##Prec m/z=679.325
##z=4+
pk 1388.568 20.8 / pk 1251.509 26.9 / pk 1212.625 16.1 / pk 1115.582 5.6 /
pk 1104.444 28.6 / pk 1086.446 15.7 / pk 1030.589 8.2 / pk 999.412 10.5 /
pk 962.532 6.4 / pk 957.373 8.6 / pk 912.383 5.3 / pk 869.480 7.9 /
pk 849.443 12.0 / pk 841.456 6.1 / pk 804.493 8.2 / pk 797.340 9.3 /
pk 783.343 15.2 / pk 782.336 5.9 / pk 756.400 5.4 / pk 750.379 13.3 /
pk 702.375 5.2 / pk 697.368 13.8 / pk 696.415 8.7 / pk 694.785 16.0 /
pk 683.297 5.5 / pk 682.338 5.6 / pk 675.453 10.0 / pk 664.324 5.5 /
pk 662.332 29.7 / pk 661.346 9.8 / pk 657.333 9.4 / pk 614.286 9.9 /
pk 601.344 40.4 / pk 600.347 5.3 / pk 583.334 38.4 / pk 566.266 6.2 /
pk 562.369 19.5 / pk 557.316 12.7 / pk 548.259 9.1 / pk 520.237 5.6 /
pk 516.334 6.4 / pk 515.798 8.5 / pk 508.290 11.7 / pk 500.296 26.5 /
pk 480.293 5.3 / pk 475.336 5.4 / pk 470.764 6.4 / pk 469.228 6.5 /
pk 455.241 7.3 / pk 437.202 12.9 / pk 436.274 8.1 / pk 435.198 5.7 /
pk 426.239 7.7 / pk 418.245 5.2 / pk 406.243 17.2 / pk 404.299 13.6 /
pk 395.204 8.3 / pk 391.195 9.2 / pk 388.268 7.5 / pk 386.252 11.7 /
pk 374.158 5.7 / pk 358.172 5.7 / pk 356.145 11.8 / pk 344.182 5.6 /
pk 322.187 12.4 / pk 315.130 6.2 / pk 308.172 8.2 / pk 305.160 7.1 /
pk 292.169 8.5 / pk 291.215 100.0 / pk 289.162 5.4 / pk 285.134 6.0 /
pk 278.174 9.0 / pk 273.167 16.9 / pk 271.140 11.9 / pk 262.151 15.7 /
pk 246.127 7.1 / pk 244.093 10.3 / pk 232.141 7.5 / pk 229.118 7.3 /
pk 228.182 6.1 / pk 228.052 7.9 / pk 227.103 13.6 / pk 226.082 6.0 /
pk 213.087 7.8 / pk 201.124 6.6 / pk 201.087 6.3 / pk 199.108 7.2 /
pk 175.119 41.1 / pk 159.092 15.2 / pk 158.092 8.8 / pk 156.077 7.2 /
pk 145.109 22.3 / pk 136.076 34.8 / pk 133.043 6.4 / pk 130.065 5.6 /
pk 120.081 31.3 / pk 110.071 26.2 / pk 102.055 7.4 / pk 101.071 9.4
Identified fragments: 175.119 y1 +R, 262.151 y2 +S, 391.195 y3 +E, 520.237 y4 +E, 683.297 y5 +Y, 797.340 y6 +N, 957.373 y7 +C[Carbamidomethyl], 1104.444 y8 +F, 1251.509 y9 +F, 1388.568 y10 +H, 694.785 y10²⁺, 273.167 b1 +[iTRAQ4plex]-Q, 386.252 b2 +L, 500.296 b3 +N, 601.344 b4 +T, 158.092 y1-NH3, 1086.446 y8-H2O, 583.334 b4-H2O, 696.415 b5-H2O, 308.172 AVH internal, 315.130 NAE internal, 455.241 AVHF internal, 101.071 immonium Q, 102.055 immonium E, 110.071 immonium H, 120.081 immonium F, 133.043 immonium C(cam), 136.076 immonium Y, 145.109 tag ion
Top hit: [iTRAQ4plex]-QLNTIQNAEAVHFFC[Carbamidomethyl]NYEESR (0.99)
Modified residues: an iTRAQ 4-plex tag on the N-terminus and carbamidomethylation on C15
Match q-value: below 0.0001
Organism: Mus musculus
Measured neutral mass: 2713.271 Da
Residues the ladder does not order: I5-V11

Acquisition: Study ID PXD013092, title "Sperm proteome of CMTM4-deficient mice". Sample origin: Mus musculus. Experimental condition: material: sperm; itraq mix: Cmtm4 knockout and wild type. Peptides were generated by digestion with trypsin. Note that the instrument was Q Exactive.